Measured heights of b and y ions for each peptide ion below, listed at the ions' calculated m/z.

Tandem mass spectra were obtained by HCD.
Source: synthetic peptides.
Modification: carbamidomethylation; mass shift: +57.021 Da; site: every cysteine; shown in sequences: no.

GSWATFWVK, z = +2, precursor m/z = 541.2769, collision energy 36
145.061[24] = b2
147.113[75] = y1
246.181[62] = y2
331.140[11] = b3
402.177[4] = b4
432.261[57] = y3
579.329[30] = y4
680.377[65] = y5
751.414[100] = y6
937.493[12] = y7

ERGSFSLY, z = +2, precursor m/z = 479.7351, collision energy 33
182.081[100] = y1
286.151[4] = b2
295.165[23] = y2
332.656[2] = b6^2
430.204[4] = b4
577.273[13] = b5
664.305[95] = b6
777.389[55] = b7

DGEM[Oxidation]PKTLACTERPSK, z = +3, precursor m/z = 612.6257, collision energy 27
147.113[10] = y1
173.056[8] = b2
234.145[1] = y2
244.153[6] = y4^2
302.098[29] = b3
308.674[3] = y5^2
331.198[9] = y3
359.198[7] = y6^2
388.168[2] = b7^2
439.213[23] = y7^2
444.710[3] = b8^2
449.134[18] = b4
474.732[15] = y8^2
480.229[5] = b9^2
487.299[8] = y4
531.274[4] = y9^2
560.244[4] = b10^2
581.798[7] = y10^2
616.341[20] = y5
645.845[4] = y11^2
674.281[1] = b6
675.289[2] = b12^2
694.372[100] = y12^2
717.389[39] = y6
753.340[12] = b13^2
767.889[33] = y13^2
775.329[12] = b7
801.866[1] = b14^2
832.411[5] = y14^2
845.382[18] = b15^2
877.420[31] = y7
888.413[12] = b8
948.457[14] = y8
959.450[19] = b9
1061.541[3] = y9
1119.481[2] = b10
1162.589[3] = y10
1349.571[1] = b12

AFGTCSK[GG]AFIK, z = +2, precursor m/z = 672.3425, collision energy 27
147.113[56] = y1
219.113[31] = b2
260.197[29] = y2
276.134[10] = b3
377.182[6] = b4
407.265[20] = y3
478.302[19] = y4
484.255[17] = y7^2
534.779[23] = y8^2
563.290[57] = y9^2
636.824[47] = y10^2
720.440[8] = y5
807.472[42] = y6
866.383[15] = b7
937.420[9] = b8
967.503[48] = y7
1068.551[19] = y8
1084.488[11] = b9
1125.572[100] = y9
1197.572[12] = b10

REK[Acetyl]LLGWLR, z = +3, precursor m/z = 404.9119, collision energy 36
175.119[48] = y1
228.632[12] = b3^2
285.174[1] = b4^2
286.151[15] = b2
288.203[22] = y2
456.257[95] = b3
474.282[15] = y3
531.304[100] = y4
569.341[55] = b4
644.388[26] = y5
739.446[2] = b6

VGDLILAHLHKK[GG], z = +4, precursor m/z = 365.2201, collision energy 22
157.097[7] = b2
261.156[7] = y1
272.124[17] = b3
320.863[5] = y7^3
357.210[15] = b10^3
385.208[15] = b4
388.730[18] = y5^2
396.252[9] = y9^3
424.248[36] = y6^2
434.594[6] = y10^3
453.602[8] = y11^3
480.791[100] = y7^2
498.292[9] = b5
526.310[9] = y3
537.333[65] = y8^2
593.875[32] = y9^2
639.394[8] = y4
651.388[17] = y10^2
776.453[3] = y5
847.490[2] = y6

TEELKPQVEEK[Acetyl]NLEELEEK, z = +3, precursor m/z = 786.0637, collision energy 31
147.113[21] = y1
203.103[100] = y3^2
231.098[86] = b2
276.155[27] = y2
360.140[51] = b3
405.198[29] = y3
445.229[6] = y7^2
473.224[28] = b4
518.282[25] = y4
587.304[5] = y9^2
601.319[4] = b5
647.325[29] = y5
776.367[69] = y6
790.912[7] = b13^2
826.430[15] = b7
878.436[32] = y14^2
889.451[42] = y7
925.499[16] = b8
942.483[29] = y15^2
1003.494[63] = y8
1054.542[26] = b9
1063.547[19] = y17^2
1173.600[25] = y9
1183.584[20] = b10
1302.642[17] = y10
1431.685[14] = y11
1755.865[8] = y14

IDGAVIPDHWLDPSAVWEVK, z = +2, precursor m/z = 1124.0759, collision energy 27
147.113[10] = y1
246.181[19] = y2
357.177[18] = b4
456.245[69] = b5
561.303[25] = y4
569.329[26] = b6
731.409[9] = y6
733.875[10] = y12^2
839.915[57] = y14^2
896.457[24] = y15^2
915.493[100] = y8
918.468[9] = b9
1001.489[13] = b18^2
1010.020[31] = y18^2
1030.520[16] = y9
1104.547[19] = b10
1217.631[11] = b11
1329.684[10] = y11
1332.658[64] = b12
1678.822[76] = y14
1872.928[12] = b17

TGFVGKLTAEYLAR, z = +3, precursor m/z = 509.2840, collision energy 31
159.076[62] = b2
175.119[70] = y1
180.124[3] = y3^2
246.156[36] = y2
261.655[9] = y4^2
306.145[61] = b3
359.240[43] = y3
402.734[3] = b8^2
405.213[8] = b4
522.303[85] = y4
532.809[22] = y9^2
561.319[100] = y10^2
584.306[23] = b11^2
590.330[11] = b6
610.854[84] = y11^2
651.346[58] = y5
684.388[51] = y12^2
703.414[10] = b7
712.898[64] = y13^2
722.383[64] = y6
804.461[9] = b8
823.431[92] = y7
936.515[70] = y8
1004.541[5] = b10
1121.631[14] = y10

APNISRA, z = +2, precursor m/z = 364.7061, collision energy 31
169.097[5] = b2
246.156[3] = y2
283.140[1] = b3
329.188[29] = y6^2
333.188[27] = y3
446.272[33] = y4
560.315[100] = y5
657.368[13] = y6

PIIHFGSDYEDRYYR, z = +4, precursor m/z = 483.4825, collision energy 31
175.119[16] = y1
211.144[15] = b2
231.147[16] = b4^2
304.681[4] = b5^2
324.228[7] = b3
329.177[22] = y4^2
333.192[4] = b6^2
338.182[3] = y2
386.690[28] = y5^2
434.222[6] = b8^2
451.212[4] = y6^2
461.287[26] = b4
490.881[4] = y11^3
501.246[5] = y3
532.743[44] = y7^2
536.567[80] = y12^3
574.262[18] = y13^3
590.257[12] = y8^2
611.957[16] = y14^3
633.773[28] = y9^2
657.347[3] = y4
662.284[100] = y10^2
735.818[70] = y11^2
804.347[18] = y12^2
860.889[1] = y13^2
867.436[3] = b8

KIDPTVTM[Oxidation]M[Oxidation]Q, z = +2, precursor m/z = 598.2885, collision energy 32
147.076[32] = y1
242.186[8] = b2
294.112[100] = y2
357.213[62] = b3
441.147[18] = y3
454.266[5] = b4
542.195[34] = y4
555.314[8] = b5
654.382[53] = b6
755.430[14] = b7
839.364[16] = y7
902.465[33] = b8